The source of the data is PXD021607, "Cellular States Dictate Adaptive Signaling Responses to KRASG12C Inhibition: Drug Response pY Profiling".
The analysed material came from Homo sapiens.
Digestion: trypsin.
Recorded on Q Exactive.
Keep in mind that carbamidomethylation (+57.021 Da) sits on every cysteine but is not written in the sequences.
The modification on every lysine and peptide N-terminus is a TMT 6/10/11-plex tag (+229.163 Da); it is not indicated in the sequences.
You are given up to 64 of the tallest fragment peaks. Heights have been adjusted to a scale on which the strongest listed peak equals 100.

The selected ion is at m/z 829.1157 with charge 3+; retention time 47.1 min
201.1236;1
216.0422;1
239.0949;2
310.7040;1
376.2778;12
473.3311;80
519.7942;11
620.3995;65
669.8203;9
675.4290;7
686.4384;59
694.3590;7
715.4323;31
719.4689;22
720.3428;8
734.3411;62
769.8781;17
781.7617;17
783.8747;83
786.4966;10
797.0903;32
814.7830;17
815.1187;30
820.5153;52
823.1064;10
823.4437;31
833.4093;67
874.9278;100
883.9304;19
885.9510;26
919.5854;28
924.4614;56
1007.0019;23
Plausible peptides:
* ERVTPPEGY[Phospho]EVVTVFPK - very high
Precursor error: +7.3 ppm
Bonds covered: 10 of 16
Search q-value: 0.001
Protein's organism: Homo sapiens
Order not fixed by the main ion series: E1-T4, P5-E7, G8-Y9
Annotated peaks:
201.1236;1 [internal-VT]
216.0422;1 [immonium Y(ph)]
239.0949;2 [none]
310.7040;1 [y3^2+]
376.2778;12 [y1]
473.3311;80 [y2]
519.7942;11 [b7^2+]
620.3995;65 [y3]
669.8203;9 [b9^2+]
675.4290;7 [none]
686.4384;59 [none]
694.3590;7 [none]
715.4323;31 [b4]
719.4689;22 [y4]
720.3428;8 [none]
734.3411;62 [b10^2+]
769.8781;17 [none]
781.7617;17 [none]
783.8747;83 [b11^2+]
786.4966;10 [none]
797.0903;32 [none]
814.7830;17 [none]
815.1187;30 [none]
820.5153;52 [y5]
823.1064;10 [precursor-18^3+]
823.4437;31 [precursor-17^3+]
833.4093;67 [b12^2+]
874.9278;100 [b13-18^2+]
883.9304;19 [b13^2+]
885.9510;26 [y13^2+]
919.5854;28 [y6]
924.4614;56 [b14-18^2+]
1007.0019;23 [b15^2+]